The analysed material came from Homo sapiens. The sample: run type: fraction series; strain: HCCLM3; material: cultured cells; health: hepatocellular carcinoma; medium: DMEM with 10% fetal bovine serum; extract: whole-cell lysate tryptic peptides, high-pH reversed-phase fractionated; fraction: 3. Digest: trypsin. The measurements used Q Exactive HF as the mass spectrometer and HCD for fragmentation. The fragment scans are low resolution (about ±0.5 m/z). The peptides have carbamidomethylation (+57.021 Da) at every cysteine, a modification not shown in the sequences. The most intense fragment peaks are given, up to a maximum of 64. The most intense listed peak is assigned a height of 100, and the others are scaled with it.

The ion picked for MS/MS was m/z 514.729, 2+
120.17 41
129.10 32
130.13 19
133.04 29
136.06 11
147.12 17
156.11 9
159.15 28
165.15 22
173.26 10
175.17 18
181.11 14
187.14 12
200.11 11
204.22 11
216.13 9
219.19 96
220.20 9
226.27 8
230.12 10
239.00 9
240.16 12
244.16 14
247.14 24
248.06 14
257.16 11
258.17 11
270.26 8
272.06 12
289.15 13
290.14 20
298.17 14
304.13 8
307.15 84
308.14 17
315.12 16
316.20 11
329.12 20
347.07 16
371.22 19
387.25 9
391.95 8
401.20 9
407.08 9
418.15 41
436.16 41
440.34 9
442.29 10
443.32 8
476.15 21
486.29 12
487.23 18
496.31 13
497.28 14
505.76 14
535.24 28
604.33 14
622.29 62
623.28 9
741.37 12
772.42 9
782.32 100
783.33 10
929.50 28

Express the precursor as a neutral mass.
1027.443 Da; that is (m/z − 1.00728) times 2.

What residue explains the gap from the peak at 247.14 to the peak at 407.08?
Gap of 159.94 observed, consistent with residue mass 160.03 for cysteine (C) with carbamidomethylation.

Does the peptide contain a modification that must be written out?
None.

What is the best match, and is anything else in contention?
MDCYNVVK (confidence 98%)

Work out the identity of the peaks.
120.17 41 ?
129.10 32 y1-H2O
130.13 19 ?
133.04 29 ?
136.06 11 imm(Y)
147.12 17 y1
156.11 9 ?
159.15 28 ?
165.15 22 ?
173.26 10 ?
175.17 18 ?
181.11 14 ?
187.14 12 ?
200.11 11 ?
204.22 11 ?
216.13 9 ?
219.19 96 a2
220.20 9 ?
226.27 8 ?
230.12 10 ?
239.00 9 ?
240.16 12 ?
244.16 14 ?
247.14 24 b2
248.06 14 ?
257.16 11 ?
258.17 11 ?
270.26 8 ?
272.06 12 ?
289.15 13 ?
290.14 20 ?
298.17 14 ?
304.13 8 ?
307.15 84 ?
308.14 17 ?
315.12 16 ?
316.20 11 ?
329.12 20 ?
347.07 16 ?
371.22 19 ?
387.25 9 ?
391.95 8 ?
401.20 9 ?
407.08 9 b3
418.15 41 ?
436.16 41 ?
440.34 9 ?
442.29 10 y4-NH3
443.32 8 ?
476.15 21 ?
486.29 12 ?
487.23 18 ?
496.31 13 ?
497.28 14 ?
505.76 14 parent-H2O^2+
535.24 28 ?
604.33 14 ?
622.29 62 y5
623.28 9 y5 isotope
741.37 12 ?
772.42 9 ?
782.32 100 y6
783.33 10 ?
929.50 28 ?

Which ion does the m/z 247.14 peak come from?
Peak at m/z 247.14, assigned b2: the first 2 residues (MD), charge 1+.

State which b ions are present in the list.
b2 and b3.

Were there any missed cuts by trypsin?
There are none.